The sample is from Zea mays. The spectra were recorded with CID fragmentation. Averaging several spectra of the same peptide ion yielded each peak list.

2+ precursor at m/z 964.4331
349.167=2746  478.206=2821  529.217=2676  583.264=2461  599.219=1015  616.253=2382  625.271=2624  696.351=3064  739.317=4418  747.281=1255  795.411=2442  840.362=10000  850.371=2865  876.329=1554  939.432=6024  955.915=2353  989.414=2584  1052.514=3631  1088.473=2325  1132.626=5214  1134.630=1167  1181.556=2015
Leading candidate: DLANDSMELVTNFESDK, probability 0.99
Modified residues: none; Calculated mass: 1926.8517 Da; Share of listed intensity explained: 79%; Bond coverage: 11 of 16
Peak labels:
349.167 y(3)
478.206 y(4)
529.217 b(5)
599.219 b(6)-NH3
616.253 b(6)
625.271 y(5)
739.317 y(6)
747.281 b(7)
840.362 y(7)
850.371 y(15)++
876.329 b(8)
939.432 y(8)
955.915 prec-NH3++
989.414 b(9)
1052.514 y(9)
1088.473 b(10)
1181.556 y(10)